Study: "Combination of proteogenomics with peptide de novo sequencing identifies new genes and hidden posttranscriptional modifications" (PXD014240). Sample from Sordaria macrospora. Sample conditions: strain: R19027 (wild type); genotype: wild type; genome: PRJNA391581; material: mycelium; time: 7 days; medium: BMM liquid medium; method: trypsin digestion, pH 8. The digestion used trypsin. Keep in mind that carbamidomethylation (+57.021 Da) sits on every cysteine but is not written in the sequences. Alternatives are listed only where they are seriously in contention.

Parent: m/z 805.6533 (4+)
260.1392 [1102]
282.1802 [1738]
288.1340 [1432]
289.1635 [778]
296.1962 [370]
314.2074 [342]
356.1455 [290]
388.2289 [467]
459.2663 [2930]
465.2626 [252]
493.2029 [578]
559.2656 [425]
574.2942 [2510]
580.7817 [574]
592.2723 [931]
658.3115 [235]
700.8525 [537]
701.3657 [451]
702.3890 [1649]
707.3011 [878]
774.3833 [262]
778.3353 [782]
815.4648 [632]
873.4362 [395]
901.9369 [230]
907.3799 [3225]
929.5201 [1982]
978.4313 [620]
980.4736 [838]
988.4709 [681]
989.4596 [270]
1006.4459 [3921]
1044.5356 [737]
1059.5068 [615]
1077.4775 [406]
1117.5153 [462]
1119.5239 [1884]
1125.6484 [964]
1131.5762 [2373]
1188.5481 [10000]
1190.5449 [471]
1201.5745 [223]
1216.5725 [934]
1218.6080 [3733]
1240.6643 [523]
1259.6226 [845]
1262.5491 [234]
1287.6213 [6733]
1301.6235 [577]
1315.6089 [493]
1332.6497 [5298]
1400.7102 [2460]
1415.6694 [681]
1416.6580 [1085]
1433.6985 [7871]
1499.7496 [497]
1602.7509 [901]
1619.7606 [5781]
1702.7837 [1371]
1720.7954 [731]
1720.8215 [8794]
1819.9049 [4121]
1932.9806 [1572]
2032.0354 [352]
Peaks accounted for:
289.1635,y2 +NR
388.2289,y3 +V
459.2663,y4 +A
574.2942,y5 +D
702.3890,y6 +K
815.4648,y7 +L
929.5201,y8 +N
465.2626,y8++
1044.5356,y9 +D
1131.5762,y10 +S
1218.6080,y11 +S
1332.6497,y12 +N
1433.6985,y13 +T
1619.7606,y14 +W
1720.8215,y15 +T
1819.9049,y16 +V
1932.9806,y17 +L
2032.0354,y18 +V
282.1802,b3 +API
774.3833,b7
873.4362,b8 +V
988.4709,b9 +D
1059.5068,b10 +A
1188.5481,b11 +E
1287.6213,b12 +V
1400.7102,b13 +L
700.8525,b13++
1499.7496,b14 +V
1259.6226,b23++
1201.5745,y11-NH3
1315.6089,y12-NH3
658.3115,y12-NH3++
1415.6694,y13-H2O
1416.6580,y13-NH3
1602.7509,y14-NH3
1702.7837,y15-H2O
901.9369,y16-NH3++
260.1392,internal-TW-CO
288.1340,internal-TW
296.1962,internal-LVT-H2O
314.2074,internal-LVT
356.1455,internal-PEE
493.2029,internal-PEEH
592.2723,internal-PEEHV
707.3011,internal-PEEHVD
Call: APIPEEHVDAEVLVTWTNSSDNLKDAVNR
Confidence: secure, 99%
Modified residues: none
Molecular formula: C139H219N39O49
Error: -0.1 ppm
Share of listed intensity explained: 83%
Bonds covered: 22 of 28
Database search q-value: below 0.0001
Protein: D-isomer specific 2-hydroxyacid dehydrogenase NAD-binding domain-containing protein (SMACR_09303, A0A8S8ZUD4)
Observed mass: 3218.584 Da